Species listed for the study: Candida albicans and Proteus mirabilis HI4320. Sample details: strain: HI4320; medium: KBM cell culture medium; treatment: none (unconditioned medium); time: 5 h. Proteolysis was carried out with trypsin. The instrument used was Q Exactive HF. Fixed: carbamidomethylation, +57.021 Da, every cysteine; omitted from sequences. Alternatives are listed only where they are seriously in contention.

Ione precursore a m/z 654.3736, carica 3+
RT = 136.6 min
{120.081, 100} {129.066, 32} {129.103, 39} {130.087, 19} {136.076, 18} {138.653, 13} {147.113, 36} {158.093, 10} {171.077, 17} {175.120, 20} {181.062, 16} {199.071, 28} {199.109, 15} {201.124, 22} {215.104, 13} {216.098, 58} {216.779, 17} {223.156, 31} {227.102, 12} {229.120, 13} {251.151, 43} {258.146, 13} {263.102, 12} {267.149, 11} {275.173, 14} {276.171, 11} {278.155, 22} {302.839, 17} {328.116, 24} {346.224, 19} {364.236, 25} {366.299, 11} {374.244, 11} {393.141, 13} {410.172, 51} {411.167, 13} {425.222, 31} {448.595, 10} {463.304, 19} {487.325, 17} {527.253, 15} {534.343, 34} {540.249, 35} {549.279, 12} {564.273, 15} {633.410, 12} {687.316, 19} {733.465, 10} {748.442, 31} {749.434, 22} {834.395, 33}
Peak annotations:
147.113  y1 +K
275.173  y2 +Q
374.244  y3 +V
487.325  y4 +L
251.151  b2 +HI
364.236  b3 +L
463.304  b4 +V
534.343  b5 +A
633.410  b6 +V
748.442  b7 +D
129.103  y1-18
130.087  y1-17
258.146  y2-17
346.224  b3-18
223.156  a2
Peptide call: HILVAVDLSPESNVLVQK (prob. 0.99)
Formula: C88H149N23O27
Error: -0.2 ppm
Intensity explained: 31%
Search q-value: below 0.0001
Source protein: Universal stress protein (uspA, B4F019)
Position in protein: 5-22
Stretches of unproven order: H1-I2, L8-V14